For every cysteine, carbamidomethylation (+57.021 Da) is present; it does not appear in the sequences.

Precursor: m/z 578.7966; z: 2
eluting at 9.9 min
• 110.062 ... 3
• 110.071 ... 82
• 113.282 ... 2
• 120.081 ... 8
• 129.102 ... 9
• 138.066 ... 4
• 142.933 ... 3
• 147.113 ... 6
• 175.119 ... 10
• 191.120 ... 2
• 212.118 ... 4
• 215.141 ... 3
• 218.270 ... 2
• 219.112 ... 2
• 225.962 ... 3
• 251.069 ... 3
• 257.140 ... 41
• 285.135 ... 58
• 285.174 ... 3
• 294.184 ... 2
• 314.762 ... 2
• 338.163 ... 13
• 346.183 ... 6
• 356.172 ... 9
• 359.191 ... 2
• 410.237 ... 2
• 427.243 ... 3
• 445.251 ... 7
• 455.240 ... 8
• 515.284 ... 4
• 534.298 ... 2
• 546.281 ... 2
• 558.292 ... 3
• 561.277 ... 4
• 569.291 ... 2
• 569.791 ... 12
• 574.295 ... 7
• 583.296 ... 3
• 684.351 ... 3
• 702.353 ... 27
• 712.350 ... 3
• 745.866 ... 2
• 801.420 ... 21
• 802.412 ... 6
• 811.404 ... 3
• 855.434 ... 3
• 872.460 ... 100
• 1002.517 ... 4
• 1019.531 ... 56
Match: HFAVQEVGNR (confidence 99%)
Molecular formula: C50H77N17O15 | Calculated mass: 1155.5785 Da | Mass error: +0.1 ppm | Cleavages seen: 8 of 9 | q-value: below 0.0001 | Source protein: UBX domain-containing protein 4 (ubxn4, A0A8D3DNI1) | Position in protein: 342-351 | Taxon: Scophthalmus maximus
Interpreted peaks: H immonium = 110.071 | F immonium = 120.081 | y1 = 175.119 | int(FA-CO) = 191.120 | int(FA) = 219.112 | a2 = 257.140 | b2 = 285.135 | b3-H2O = 338.163 | y3 = 346.183 | b3 = 356.172 | y4-H2O = 427.243 | y4 = 445.251 | b4 = 455.240 | parent-H2O++ = 569.791 | y5 = 574.295 | b5 = 583.296 | y6-H2O = 684.351 | y6 = 702.353 | b6 = 712.350 | y7 = 801.420 | b7 = 811.404 | y8-NH3 = 855.434 | y8 = 872.460 | y9 = 1019.531

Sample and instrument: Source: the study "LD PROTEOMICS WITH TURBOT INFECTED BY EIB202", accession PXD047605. Taxonomy: Scophthalmus maximus. Conditions of this sample: material: liver lipid droplets; time: 48 hours post-injection; treatment: PBS injection (control). Enzymatic digestion was performed using trypsin. Fragment spectra were generated by HCD and measured on Q Exactive HF.